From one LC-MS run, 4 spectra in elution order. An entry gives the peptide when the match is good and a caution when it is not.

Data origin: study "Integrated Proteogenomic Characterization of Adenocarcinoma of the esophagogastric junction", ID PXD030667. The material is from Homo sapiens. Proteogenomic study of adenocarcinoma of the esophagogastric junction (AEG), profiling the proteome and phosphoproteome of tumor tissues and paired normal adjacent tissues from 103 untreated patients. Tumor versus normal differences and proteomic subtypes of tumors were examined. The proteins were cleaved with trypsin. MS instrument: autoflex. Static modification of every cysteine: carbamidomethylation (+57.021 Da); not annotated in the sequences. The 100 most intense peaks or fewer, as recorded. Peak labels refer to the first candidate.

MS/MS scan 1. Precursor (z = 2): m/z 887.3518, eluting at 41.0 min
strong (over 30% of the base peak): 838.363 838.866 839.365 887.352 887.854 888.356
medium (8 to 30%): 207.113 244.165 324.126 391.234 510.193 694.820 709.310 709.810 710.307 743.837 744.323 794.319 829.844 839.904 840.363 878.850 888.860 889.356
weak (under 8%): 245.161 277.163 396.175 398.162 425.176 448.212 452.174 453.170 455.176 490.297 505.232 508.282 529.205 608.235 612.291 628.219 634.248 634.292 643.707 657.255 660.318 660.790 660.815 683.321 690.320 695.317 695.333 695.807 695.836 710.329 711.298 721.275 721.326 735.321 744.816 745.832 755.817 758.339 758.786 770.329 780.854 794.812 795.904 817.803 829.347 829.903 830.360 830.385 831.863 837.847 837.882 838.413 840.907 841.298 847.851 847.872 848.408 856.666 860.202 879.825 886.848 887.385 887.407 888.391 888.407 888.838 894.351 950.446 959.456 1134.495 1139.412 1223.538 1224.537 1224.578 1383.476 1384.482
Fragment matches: 244.165 y(2)+ +PK, 391.234 y(3)+ +F, 490.297 y(4)+ +V, 950.446 y(8)+, 794.319 y(13)++, 829.844 y(14)++ +A, 324.126 b(3)+ +DAH, 453.170 b(4)+ +E, 510.193 b(5)+ +G, 657.255 b(6)+ +F, 1383.476 b(12)+, 1223.538 y(11)-H3PO4+, 612.291 y(11)-H3PO4++, 780.854 y(14)-H3PO4++, 841.298 b(8)-H3PO4+, 529.205 b(10)-H3PO4++, 425.176 a(4)+, 838.363 p-H3PO4++, 878.850 p-NH3++, 887.352 p++, 505.232 internal EEVF, 838.866 p-H3PO4++ iso1, 839.365 p-H3PO4++ iso2, 887.854 p++ iso1, 888.356 p++ iso2, 1224.537 y(11)-H3PO4+ iso1, 1384.482 b(12)+ iso1
Leading candidate: DAHEGFS(ph)DSEEVFPK - 0.90 / DAHEGFSDS(ph)EEVFPK - 0.10
Modified residues: phosphorylation on S7
Molecular formula: C74H105N18O31P
Share of listed intensity explained: 59%
Protein match: Membrane-associated phosphatidylinositol transfer protein 1 (PITPNM1, O00562)
Order not shown by the fragments: D8-E11, P14-K15

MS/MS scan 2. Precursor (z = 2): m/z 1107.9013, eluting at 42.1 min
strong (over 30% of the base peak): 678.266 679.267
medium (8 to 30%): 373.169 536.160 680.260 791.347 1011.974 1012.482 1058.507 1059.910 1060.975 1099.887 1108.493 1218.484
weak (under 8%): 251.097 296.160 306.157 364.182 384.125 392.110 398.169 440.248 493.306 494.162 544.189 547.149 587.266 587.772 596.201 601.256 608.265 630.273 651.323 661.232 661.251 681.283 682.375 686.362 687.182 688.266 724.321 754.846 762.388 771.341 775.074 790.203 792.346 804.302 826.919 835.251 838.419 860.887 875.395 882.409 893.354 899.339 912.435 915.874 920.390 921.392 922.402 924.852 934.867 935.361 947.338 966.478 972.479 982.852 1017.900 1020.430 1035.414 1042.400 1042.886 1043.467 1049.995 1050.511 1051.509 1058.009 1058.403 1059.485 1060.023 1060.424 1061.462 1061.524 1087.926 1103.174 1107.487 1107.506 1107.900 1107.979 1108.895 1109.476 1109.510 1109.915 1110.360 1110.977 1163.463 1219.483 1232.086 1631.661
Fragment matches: 306.157 y(2)+ +MR, 678.266 y(5)+ +PCD, 791.347 y(6)+ +L, 920.390 y(7)+ +E, 1035.414 y(8)+ +D, 982.852 y(17)++, 251.097 b(2)+ +SY, 364.182 b(3)+ +L, 899.339 b(8)+, 661.232 y(5)-NH3+, 1218.484 y(11)-H3PO4+, 1107.900 p++, 373.169 internal LGSD, 392.110 internal DEM(ox), 679.267 y(5)+ iso1, 792.346 y(6)+ iso1, 921.392 y(7)+ iso1, 1219.483 y(11)-H3PO4+ iso1
Leading candidate: SYLGSDEM(ox)GS(ph)GDELPCDMR - 0.90
Modified residues: oxidation on M8 and phosphorylation on S10
Molecular formula: C84H132N23O39PS3
Share of listed intensity explained: 36%
Protein match: Phosphatidylinositol 3,4,5-trisphosphate-dependent Rac exchanger 1 protein (PREX1, Q8TCU6)
Order not shown by the fragments: S1-Y2, G4-M8, G9-G11, P15-D17, M18-R19

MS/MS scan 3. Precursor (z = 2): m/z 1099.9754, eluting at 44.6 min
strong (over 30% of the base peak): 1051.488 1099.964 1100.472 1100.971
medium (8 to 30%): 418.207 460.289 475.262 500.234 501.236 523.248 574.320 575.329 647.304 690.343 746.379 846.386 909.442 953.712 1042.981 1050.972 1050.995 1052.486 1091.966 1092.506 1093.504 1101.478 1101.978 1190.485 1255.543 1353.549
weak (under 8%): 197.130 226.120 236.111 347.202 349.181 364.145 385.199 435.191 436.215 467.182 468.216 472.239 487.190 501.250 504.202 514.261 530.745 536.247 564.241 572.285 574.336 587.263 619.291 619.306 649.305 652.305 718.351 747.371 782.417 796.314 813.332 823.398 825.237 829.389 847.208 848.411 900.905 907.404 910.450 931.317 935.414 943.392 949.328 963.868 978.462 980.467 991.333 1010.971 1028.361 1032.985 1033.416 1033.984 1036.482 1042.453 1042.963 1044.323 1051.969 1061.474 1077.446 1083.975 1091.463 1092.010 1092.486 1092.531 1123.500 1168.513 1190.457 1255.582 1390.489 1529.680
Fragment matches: 475.262 y(5)+, 574.336 y(6)+ +V, 746.379 y(8)+ +GD, 909.442 y(9)+ +Y, 1190.485 y(11)+ +NS(ph), 1353.549 y(12)+ +Y, 197.130 b(2)+ +PV, 500.234 b(5)+ +STD, 647.304 b(6)+ +F, 718.351 b(7)+ +A, 1123.500 b(10)+ +QYN, 978.462 y(10)-H3PO4+, 1092.506 y(11)-H3PO4+, 1255.582 y(12)-H3PO4+, 1042.453 y(19)-H2O++, 472.239 a(5)+, 619.306 a(6)+, 690.343 a(7)+, 1050.995 p-H3PO4++, 1091.463 p-NH3++, 435.191 internal TDFA, 501.236 b(5)+ iso1, 910.450 y(9)+ iso1, 1042.963 y(19)-H2O++ iso1, 1051.488 p-H3PO4++ iso1, 1091.966 p-NH3++ iso1, 1093.504 y(11)-H3PO4+ iso1
Leading candidate: PVSTDFAQYNS(ph)YGDVSGGVR - 0.99
Modified residues: phosphorylation on S11
Molecular formula: C92H136N25O36P
Share of listed intensity explained: 28%
Protein match: Actin-binding LIM protein 1 (ABLIM1, O14639)
Order not shown by the fragments: P1-V2, S3-D5, G13-D14, S16-R20

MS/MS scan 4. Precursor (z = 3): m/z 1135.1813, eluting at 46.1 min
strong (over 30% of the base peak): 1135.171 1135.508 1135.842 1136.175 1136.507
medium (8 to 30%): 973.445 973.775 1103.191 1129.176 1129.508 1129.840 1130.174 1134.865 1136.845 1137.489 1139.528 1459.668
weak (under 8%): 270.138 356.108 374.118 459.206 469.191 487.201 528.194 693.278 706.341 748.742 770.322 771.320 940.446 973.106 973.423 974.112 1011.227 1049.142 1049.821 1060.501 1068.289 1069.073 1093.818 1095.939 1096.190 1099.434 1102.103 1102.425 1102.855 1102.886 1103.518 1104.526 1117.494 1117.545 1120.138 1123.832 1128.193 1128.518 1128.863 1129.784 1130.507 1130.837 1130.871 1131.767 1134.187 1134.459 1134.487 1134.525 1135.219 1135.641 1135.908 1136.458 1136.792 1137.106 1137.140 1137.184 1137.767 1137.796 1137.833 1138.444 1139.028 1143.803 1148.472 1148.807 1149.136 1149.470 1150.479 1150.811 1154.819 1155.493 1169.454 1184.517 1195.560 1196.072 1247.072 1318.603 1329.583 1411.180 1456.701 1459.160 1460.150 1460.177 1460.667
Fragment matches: 1139.028 y(20)++, 1195.560 y(21)++ +L, 1459.160 y(26)++, 1049.142 y(28)+++ +DL, 374.118 b(3)+ +EED, 487.201 b(4)+ +L, 770.322 b(7)+ +PGE, 356.108 b(3)-H2O+, 469.191 b(4)-H2O+, 459.206 a(4)+, 1129.176 p-H2O+++, 1135.171 p+++, 1129.508 p-H2O+++ iso1, 1129.840 p-H2O+++ iso2, 1130.174 p-H2O+++ iso3, 1135.508 p+++ iso1, 1135.842 p+++ iso2, 1136.175 p+++ iso3, 1139.528 y(20)++ iso1, 1196.072 y(21)++ iso1, 1459.668 y(26)++ iso1, 1460.177 y(26)++ iso2, 1460.667 y(26)++ iso3
Leading candidate: EEDLPGEEDLPGEEDLPEVKPKS(ph)EEEGSLK - 0.35 / EEDLPGEEDLPGEEDLPEVKPKSEEEGS(ph)LK - 0.20